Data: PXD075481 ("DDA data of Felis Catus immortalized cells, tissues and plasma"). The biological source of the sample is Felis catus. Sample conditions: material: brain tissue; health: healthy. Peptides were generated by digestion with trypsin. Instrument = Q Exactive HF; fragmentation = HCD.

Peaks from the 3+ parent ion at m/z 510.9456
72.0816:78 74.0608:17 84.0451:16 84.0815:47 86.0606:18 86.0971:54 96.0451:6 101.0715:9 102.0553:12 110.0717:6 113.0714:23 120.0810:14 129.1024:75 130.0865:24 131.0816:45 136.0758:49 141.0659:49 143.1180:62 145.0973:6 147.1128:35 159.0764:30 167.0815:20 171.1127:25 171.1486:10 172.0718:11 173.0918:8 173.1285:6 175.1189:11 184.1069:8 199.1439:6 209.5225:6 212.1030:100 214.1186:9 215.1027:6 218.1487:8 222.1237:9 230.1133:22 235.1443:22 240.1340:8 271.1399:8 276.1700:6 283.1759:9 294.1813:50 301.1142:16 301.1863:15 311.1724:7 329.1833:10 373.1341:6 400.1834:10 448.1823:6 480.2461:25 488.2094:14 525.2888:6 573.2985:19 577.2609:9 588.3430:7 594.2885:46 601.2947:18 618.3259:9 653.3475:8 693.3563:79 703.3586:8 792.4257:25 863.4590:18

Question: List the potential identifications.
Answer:
1) RDESLKVDEQLAK (secure, 99%)

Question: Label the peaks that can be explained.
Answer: {"y1": 147.1128, "y1++": 74.0608, "y2": 218.1487, "y5": 588.3430, "y6": 703.3586, "b4": 488.2094, "b5": 601.2947, "y1-H2O": 129.1024, "y1-NH3": 130.0865, "a5": 573.2985, "imm. V": 72.0816, "imm. E-H2O": 84.0451, "imm. K-NH3": 84.0815, "imm. L/I": 86.0971, "imm. Q": 101.0715, "imm. E": 102.0553}
Likely also present: GTAVVNGEFK [z=2] - b2 159.0764, b3 230.1133, y2 294.1813, b4 329.1833, y4 480.2461, y5 594.2885, y6 693.3563, y7 792.4257, y8 863.4590